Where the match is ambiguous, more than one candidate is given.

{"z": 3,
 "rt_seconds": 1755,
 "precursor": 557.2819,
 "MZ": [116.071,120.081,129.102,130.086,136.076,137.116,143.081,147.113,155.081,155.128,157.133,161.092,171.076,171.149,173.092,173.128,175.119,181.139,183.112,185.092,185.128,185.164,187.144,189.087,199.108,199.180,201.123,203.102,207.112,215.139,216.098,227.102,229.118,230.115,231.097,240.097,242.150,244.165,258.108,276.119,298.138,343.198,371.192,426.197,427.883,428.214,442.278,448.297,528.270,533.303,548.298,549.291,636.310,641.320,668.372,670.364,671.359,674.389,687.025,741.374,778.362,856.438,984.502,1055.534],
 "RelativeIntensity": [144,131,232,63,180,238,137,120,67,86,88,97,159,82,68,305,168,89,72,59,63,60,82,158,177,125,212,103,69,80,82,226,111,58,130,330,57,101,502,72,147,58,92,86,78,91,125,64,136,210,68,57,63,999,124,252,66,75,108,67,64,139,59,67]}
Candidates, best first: {"STSIPEAQWHSSLAR": "confident"}
Modifications: none | Theoretical neutral mass: 1668.8220 Da | Share of listed intensity explained: 39% | Source protein: Fatty acid synthase (FASN, P49327) | Location: 714-728 | Species: Homo sapiens | Order taken from the database: S1-T2, P5-E6, S11-A14
Peaks accounted for: a2 = 161.09; b2-H2O = 171.08; y1 = 175.12; b2 = 189.09; b3-H2O = 258.11; b3 = 276.12; internal PEA = 298.14; b4-H2O = 371.19; internal PEAQ = 426.20; y9²⁺ = 528.27; y5 = 533.30; y11²⁺ = 641.32; y6 = 670.36; y13²⁺ = 741.37; y7 = 856.44; y8 = 984.50; y9 = 1055.53

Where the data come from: The sample was taken from Homo sapiens. Conditions of this sample: material: cell lysate; treatment: SPROX oxidation in chemical denaturant. Note that fragmentation was by HCD.